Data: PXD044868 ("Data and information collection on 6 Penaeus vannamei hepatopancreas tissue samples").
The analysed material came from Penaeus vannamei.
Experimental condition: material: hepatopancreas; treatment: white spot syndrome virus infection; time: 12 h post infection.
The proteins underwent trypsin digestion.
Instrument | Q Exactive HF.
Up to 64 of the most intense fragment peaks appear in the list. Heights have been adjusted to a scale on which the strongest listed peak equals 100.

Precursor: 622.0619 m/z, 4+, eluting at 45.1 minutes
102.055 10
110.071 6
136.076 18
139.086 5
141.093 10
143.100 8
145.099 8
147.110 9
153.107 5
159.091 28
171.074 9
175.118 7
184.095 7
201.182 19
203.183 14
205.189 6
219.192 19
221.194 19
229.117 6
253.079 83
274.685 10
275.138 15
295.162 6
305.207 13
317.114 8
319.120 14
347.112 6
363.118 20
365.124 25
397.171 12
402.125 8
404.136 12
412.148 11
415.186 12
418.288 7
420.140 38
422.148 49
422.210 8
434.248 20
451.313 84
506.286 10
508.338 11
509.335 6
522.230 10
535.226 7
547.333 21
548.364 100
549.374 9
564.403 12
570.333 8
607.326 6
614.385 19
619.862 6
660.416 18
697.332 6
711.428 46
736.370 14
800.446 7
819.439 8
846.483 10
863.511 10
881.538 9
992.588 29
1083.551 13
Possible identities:
1) (itraq8)-SNTEFTDSEIQEWYK(itraq8) (90%)
Formula: C97[13C]14H165N25[15N]2O37 | Calculated mass: 2484.2270 Da | Bonds covered: 6 of 14 | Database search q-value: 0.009 | Species: Penaeus vannamei
Fragment assignments:
E immonium	102.06
Y immonium	136.08
W immonium	159.09
cleaved tag	305.21
y1	451.31
b2	506.29
b3	607.33
y2	614.39
b4	736.37
y3	800.45